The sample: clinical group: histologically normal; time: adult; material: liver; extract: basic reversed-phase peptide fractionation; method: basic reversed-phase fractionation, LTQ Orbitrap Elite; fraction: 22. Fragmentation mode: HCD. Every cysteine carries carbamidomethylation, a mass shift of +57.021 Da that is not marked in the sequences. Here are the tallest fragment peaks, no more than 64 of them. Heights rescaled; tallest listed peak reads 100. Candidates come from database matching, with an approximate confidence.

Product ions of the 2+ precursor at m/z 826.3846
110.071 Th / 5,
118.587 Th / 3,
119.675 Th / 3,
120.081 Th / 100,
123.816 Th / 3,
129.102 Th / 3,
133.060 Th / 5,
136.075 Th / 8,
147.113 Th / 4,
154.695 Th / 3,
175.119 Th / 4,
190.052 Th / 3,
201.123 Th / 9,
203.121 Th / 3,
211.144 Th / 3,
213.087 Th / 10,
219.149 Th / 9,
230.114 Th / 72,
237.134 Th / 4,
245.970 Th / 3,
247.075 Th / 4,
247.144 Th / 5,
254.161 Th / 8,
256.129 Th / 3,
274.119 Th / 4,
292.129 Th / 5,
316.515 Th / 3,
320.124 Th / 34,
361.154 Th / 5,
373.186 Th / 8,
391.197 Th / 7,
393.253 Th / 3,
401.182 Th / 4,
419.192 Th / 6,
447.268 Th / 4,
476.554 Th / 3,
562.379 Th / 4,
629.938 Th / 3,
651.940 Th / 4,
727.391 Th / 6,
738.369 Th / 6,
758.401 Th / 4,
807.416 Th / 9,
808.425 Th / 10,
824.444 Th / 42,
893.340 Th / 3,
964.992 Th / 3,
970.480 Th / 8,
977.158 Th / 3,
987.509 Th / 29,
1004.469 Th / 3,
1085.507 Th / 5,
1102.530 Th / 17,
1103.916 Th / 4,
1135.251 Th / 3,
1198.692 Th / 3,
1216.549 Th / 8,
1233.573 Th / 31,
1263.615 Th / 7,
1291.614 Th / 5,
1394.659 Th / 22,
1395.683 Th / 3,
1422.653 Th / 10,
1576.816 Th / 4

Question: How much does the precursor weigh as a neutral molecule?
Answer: 1650.755 Da. Working: subtract the proton mass 1.00728 from the m/z, then multiply by 2.

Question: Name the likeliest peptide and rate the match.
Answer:
1. GDFVMDYPRPIMPN (confident)

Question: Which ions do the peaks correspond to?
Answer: {"y1 +N": 133.06, "y2 +P": 230.11, "y3 +M": 361.15, "y6 +RPI": 727.39, "y7 +P": 824.44, "y8 +Y": 987.51, "y9 +D": 1102.53, "y10 +M": 1233.57, "b3 +GDF": 320.12, "b4 +V": 419.19, "b11": 1291.61, "b12 +M": 1422.65, "y2-17": 213.09, "y7-17": 807.42, "y8-17": 970.48, "y9-17": 1085.51, "y10-17": 1216.55, "b4-18": 401.18, "a3": 292.13, "a4": 391.20, "a11": 1263.62, "a12": 1394.66, "int(PI)": 211.14, "int(FV-28)": 219.15, "int(MD)": 247.08, "int(FV)": 247.14, "int(PR)": 254.16, "imm F": 120.08, "imm Y": 136.08}

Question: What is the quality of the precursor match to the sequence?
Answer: Compared with the calculated m/z (826.3840), the error amounts to +0.7 ppm.

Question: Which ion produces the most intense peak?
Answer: m/z 120.081 is due to imm F, that is, the immonium ion of phenylalanine.